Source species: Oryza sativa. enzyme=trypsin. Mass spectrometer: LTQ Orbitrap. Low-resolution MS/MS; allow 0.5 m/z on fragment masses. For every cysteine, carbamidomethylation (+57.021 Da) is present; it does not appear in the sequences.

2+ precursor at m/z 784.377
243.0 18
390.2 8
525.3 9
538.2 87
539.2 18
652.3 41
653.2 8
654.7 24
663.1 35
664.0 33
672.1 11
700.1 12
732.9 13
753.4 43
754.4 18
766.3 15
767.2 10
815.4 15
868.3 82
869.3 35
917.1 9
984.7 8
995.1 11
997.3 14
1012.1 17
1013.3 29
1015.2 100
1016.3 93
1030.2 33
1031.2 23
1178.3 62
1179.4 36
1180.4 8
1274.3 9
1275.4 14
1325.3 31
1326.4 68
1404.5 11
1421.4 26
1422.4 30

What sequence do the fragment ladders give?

The precursor's neutral mass is 1566.739 Da, given m/z 784.377 and charge 2+.

Here is the y series, read from the C-terminus and starting from water plus a proton (19.018):
y ion 538.2: +519.2 = a gap (residues unknown)
y ion 652.3: +114.1 = N
y ion 753.4: +101.1 = T
y ion 868.3: +114.9 = D
y ion 1015.2: +146.9 = F
y ion 1178.3: +163.1 = Y
y ion 1325.3: +147.0 = F
Subtract the last y ion from the whole peptide (MH+): 242.4 = a mass that would fit E + L/I, or K/Q + N

Starting from a proton (1.007), the b series reads from the N-terminus:
b2 243.0: +242.0 = a mass that would fit E + L/I, or K/Q + N
b3 390.2: +147.2 = F
b5 700.1: +309.9 = a mass that would fit F + Y, or M(+15.99) + Y
b6 815.4: +115.3 = D
b8 1030.2: +214.8 = a mass that would fit K/Q + S, or N + T
b10 1274.3: +244.1 = a mass that would fit D + E, or F + P, or L/I + M, or M(+15.99) + P
b11 1421.4: +147.1 = F
From the final b ion to the full peptide (MH+, water subtracted): 128.3 = K/Q

What the steps support is <242.0>FYFDTN<244.1>F(K/Q); they leave the rest open.

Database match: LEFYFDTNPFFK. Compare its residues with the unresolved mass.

LE accounts for the 242.0 gap (calc. 242.127).
PF accounts for the 244.1 gap (calc. 244.121).
The whole peptide comes to 1566.739 Da, against 1566.739 measured.

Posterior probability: 0.99
Marked peaks: 538.2 [y4], 652.3 [y5 +N], 753.4 [y6 +T], 868.3 [y7 +D], 1015.2 [y8 +F], 1178.3 [y9 +Y], 1325.3 [y10 +F], 663.1 [y10^2], 243.0 [b2 +LE], 390.2 [b3 +F], 700.1 [b5 +YF], 815.4 [b6 +D], 1030.2 [b8 +TN], 1274.3 [b10 +PF], 1421.4 [b11 +F], 997.3 [y8-H2O], 1013.3 [b8-NH3], 1404.5 [b11-NH3], 525.3 [a4], 672.1 [a5], 539.2 [y4 M+1], 653.2 [y5 M+1], 754.4 [y6 M+1], 869.3 [y7 M+1], 1031.2 [b8 M+1], 1179.4 [y9 M+1]